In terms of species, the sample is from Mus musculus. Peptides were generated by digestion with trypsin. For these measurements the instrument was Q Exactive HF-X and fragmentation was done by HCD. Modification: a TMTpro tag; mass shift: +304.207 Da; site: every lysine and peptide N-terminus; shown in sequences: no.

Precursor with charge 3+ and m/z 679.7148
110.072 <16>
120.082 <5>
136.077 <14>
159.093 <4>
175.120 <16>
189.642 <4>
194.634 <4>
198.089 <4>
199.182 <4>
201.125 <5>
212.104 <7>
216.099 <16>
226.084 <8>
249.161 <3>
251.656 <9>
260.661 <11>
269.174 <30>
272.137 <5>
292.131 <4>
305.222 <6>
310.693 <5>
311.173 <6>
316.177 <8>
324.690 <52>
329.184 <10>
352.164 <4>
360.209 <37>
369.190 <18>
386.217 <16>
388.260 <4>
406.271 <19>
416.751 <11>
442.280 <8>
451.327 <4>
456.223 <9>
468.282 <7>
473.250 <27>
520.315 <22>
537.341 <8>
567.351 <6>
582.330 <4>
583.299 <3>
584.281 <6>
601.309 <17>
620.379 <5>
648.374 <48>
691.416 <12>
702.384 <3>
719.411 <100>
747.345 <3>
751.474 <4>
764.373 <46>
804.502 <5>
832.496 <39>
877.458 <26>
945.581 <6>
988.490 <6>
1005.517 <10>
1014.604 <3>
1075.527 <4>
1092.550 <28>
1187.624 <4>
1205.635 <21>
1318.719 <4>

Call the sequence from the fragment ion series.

At charge 3+, a precursor m/z of 679.7148 gives a neutral mass of 2036.123 Da.

y ions read from the C-terminal end; the starting point is water plus a proton (19.018):
y1 175.120: +156.102 = R
y3 386.217: +211.097 = a gap (could be N + P, in either order)
y4 473.250: +87.033 = S
y5 601.309: +128.059 = Q
y6 764.373: +163.064 = Y
y7 877.458: +113.085 = L/I
y8 1005.517: +128.059 = Q
y9 1092.550: +87.033 = S
y10 1205.635: +113.085 = L/I
y11 1318.719: +113.084 = L/I
Remaining mass between the last y ion and MH+: 718.41 = an unread stretch

b series, reading in from the N-terminus, initial value a proton (1.007):
b(n) 648.374: +647.367 = an unread stretch
b(n) 719.411: +71.037 = A
b(n) 832.496: +113.085 = L/I
b(n) 945.581: +113.085 = L/I

Partial sequence: <gap 647.367>ALLSQLYQS<gap 211.097>R. Each L may be isoleucine.

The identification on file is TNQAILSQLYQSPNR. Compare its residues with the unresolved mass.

[TMTpro]-TNQ accounts for the 647.367 gap (calc. 647.356).
PN accounts for the 211.097 gap (calc. 211.096).
Total: 2036.098 Da calculated, 2036.123 Da from the precursor.

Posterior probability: 99%
What each peak is:
* 136.077 = imm. Y
* 175.120 = y1
* 198.089 = SQ-H2O internal
* 201.125 = LS internal
* 212.104 = PN internal
* 216.099 = SQ internal
* 272.137 = y2-NH3
* 292.131 = YQ internal
* 311.173 = LSQ-H2O internal
* 329.184 = LSQ internal
* 369.190 = y3-NH3
* 386.217 = y3
* 456.223 = y4-NH3
* 473.250 = y4
* 583.299 = y5-H2O
* 584.281 = y5-NH3
* 601.309 = y5
* 620.379 = a3
* 648.374 = b3
* 702.384 = b4-NH3
* 719.411 = b4
* 747.345 = y6-NH3
* 764.373 = y6
* 832.496 = b5
* 877.458 = y7
* 945.581 = b6
* 988.490 = y8-NH3
* 1005.517 = y8
* 1014.604 = b7-H2O
* 1075.527 = y9-NH3
* 1092.550 = y9
* 1187.624 = y10-H2O
* 1205.635 = y10
* 1318.719 = y11